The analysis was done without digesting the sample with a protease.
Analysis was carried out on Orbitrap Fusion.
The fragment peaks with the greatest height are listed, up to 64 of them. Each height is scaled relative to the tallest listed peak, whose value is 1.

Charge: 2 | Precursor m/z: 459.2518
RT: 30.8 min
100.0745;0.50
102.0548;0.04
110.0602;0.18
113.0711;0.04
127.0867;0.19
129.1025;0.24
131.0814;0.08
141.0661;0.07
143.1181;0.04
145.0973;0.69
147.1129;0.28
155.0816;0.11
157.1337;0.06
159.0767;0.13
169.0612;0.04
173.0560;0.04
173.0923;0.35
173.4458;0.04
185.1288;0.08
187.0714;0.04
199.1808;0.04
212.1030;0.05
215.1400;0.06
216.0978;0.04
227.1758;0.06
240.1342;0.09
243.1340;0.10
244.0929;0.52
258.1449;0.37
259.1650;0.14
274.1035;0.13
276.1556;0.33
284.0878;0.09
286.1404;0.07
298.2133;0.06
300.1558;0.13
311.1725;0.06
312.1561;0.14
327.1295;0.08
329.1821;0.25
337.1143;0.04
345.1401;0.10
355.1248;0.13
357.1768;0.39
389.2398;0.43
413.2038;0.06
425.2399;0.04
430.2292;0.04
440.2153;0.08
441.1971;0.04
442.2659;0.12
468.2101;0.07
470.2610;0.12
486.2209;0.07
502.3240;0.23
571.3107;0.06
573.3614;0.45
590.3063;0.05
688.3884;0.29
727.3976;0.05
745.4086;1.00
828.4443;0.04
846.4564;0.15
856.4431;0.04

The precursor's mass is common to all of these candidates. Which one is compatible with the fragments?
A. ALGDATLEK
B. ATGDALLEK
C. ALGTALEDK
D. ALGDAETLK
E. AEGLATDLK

It's B: ATGDALLEK. Counting the matched b and y ions gives 6 for A, 10 for B, 3 for C, 4 for D and 2 for E.

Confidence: 99%
Annotated peaks:
147.11  y1
276.16  y2
389.24  y3
502.32  y4
573.36  y5
688.39  y6
745.41  y7
846.46  y8
173.09  b2
345.14  b4
129.10  y1-H2O
258.14  y2-H2O
727.40  y7-H2O
828.44  y8-H2O
155.08  b2-H2O
212.10  b3-H2O
327.13  b4-H2O
145.10  a2
131.08  internal TG-CO
141.07  internal TG-H2O
157.13  internal AL-CO
159.08  internal TG
173.06  internal GD
185.13  internal AL
187.07  internal DA
199.18  internal LL-CO
215.14  internal LE-CO
227.18  internal LL
243.13  internal LE
244.09  internal GDA
274.10  internal TGD
298.21  internal ALL
300.16  internal DAL
357.18  internal GDAL
102.05  E immonium